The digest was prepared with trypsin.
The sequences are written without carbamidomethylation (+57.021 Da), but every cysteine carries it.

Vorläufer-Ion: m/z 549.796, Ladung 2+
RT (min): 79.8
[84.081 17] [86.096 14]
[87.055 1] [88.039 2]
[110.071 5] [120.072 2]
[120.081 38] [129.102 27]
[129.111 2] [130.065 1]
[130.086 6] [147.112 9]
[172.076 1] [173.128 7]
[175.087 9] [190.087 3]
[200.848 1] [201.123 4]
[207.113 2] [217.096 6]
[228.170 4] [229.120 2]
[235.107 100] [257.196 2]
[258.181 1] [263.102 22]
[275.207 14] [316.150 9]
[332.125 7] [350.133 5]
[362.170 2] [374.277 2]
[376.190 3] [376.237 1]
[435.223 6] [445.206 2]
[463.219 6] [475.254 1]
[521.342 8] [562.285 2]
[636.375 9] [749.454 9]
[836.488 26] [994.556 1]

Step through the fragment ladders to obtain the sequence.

The uncharged mass of the precursor at m/z 549.796 (2+) is 1097.577 Da.

From a start of water plus a proton (19.018), the y ions read from the C-terminal end:
y1 147.112: +128.094 = K
y2 275.207: +128.095 = K
y3 374.277: +99.070 = V
y4 521.342: +147.065 = F
y5 636.375: +115.033 = D
y6 749.454: +113.079 = L/I
y7 836.488: +87.034 = S
How far from the last y ion to MH+? 262.10 = maybe D + F, or M + M; order not shown

The b series goes from the N-terminus, and its starting value is a proton (1.007):
b2 263.102: +262.095 = maybe D + F, or M + M; order not shown
b3 350.133: +87.031 = S
b4 463.219: +113.086 = L/I

The steps fix [gap 262.095]SLDFVKK, where a mass stands for residues that they leave open. L stands for leucine or isoleucine, which have the same mass.

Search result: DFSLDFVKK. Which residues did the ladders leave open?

262.095 = DF (calculated 262.095)
Calculated mass 1097.576 Da; observed 1097.577 Da.

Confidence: 99%
Assigned peaks:
- 147.11: y(1)
- 275.21: y(2)
- 374.28: y(3)
- 521.34: y(4)
- 636.38: y(5)
- 749.45: y(6)
- 836.49: y(7)
- 263.10: b(2)
- 350.13: b(3)
- 463.22: b(4)
- 129.10: y(1)-H2O
- 130.09: y(1)-NH3
- 257.20: y(2)-H2O
- 258.18: y(2)-NH3
- 332.13: b(3)-H2O
- 445.21: b(4)-H2O
- 88.04: a(1)
- 235.11: a(2)
- 435.22: a(4)
- 173.13: int. SL-CO
- 201.12: int. SL
- 228.17: int. VK
- 316.15: int. SLD
- 362.17: int. DFV
- 475.25: int. LDFV
- 84.08: K-NH3 immonium
- 86.10: L/I immonium
- 120.08: F immonium